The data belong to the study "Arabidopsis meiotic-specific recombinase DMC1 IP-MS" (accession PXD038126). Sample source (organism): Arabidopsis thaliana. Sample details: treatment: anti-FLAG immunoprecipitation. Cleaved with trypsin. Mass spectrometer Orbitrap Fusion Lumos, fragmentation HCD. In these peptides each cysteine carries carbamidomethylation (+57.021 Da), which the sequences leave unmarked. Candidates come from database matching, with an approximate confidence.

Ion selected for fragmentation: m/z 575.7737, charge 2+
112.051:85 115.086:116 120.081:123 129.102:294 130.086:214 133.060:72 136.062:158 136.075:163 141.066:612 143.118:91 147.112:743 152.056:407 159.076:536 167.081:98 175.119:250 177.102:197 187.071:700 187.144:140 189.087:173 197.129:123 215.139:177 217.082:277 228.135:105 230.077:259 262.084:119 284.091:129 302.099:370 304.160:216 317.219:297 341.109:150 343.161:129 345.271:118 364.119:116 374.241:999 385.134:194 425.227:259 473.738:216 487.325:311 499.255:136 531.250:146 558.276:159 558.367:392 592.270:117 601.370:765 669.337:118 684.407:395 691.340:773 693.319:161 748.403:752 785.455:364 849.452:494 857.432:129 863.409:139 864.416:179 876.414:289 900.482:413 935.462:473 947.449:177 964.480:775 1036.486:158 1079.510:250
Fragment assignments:
m/z 147.11: y1 +K
m/z 317.22: y3 +GI
m/z 374.24: y4 +G
m/z 487.33: y5 +L
m/z 601.37: y6 +N
m/z 748.40: y7 +M[Oxidation]
m/z 849.45: y8 +T
m/z 425.23: y8^2+
m/z 964.48: y9 +D
m/z 1079.51: y10 +D
m/z 187.07: b2 +AD
m/z 302.10: b3 +D
m/z 129.10: y1-18
m/z 130.09: y1-17
m/z 684.41: y7-64
m/z 785.46: y8-64
m/z 900.48: y9-64
m/z 947.45: y9-17
m/z 473.74: y9-18^2+
m/z 531.25: y10-18^2+
m/z 284.09: b3-18
m/z 385.13: b4-18
m/z 159.08: a2
m/z 189.09: DT-28 internal
m/z 217.08: DT internal
m/z 228.14: NL internal
m/z 262.08: M[Oxidation]N internal
m/z 364.12: DTM[Oxidation] internal
Best match: ADDTM[Oxidation]NLGGIK (99%)
PTMs: oxidation on M5; Error: -0.6 ppm; Share of listed intensity explained: 61%; Bond coverage: 9 of 10; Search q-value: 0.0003; Measured neutral mass: 1149.533 Da